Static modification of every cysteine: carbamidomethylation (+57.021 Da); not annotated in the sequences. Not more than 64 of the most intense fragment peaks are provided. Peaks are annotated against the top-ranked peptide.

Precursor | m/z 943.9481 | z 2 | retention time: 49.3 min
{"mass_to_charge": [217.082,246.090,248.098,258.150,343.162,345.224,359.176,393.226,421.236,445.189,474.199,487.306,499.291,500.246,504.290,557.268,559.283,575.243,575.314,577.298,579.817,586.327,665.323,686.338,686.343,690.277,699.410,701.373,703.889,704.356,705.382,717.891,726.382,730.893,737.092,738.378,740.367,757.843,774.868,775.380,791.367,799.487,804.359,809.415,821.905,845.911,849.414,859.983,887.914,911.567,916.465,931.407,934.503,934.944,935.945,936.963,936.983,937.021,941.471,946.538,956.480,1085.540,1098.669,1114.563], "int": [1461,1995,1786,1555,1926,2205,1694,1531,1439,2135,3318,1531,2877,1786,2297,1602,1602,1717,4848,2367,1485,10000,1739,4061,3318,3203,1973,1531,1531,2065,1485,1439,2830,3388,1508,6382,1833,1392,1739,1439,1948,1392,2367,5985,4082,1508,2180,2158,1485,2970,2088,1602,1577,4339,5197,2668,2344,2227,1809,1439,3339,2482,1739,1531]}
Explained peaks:
345.224	y3
575.314	y5
738.378	y6
809.415	y7
956.480	y8
246.090	b2
359.176	b3
474.199	b4
575.243	b5
690.277	b6
931.407	b8
934.944	parent-H2O++
343.162	int. NID
445.189	int. IDTD
Assignment: MNIDTDLQFAYTEGIR
Confidence: 0.99
Chemical formula: C82H127N21O28S; Matched intensity: 29%; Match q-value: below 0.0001; Neutral mass: 1885.882 Da

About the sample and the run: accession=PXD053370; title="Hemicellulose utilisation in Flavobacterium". The sample was taken from Flavobacterium sp. F52. Conditions of this sample: material: whole cells; medium: minimal A medium with glucose. Enzyme: trypsin. Instrument for these spectra: Orbitrap Fusion.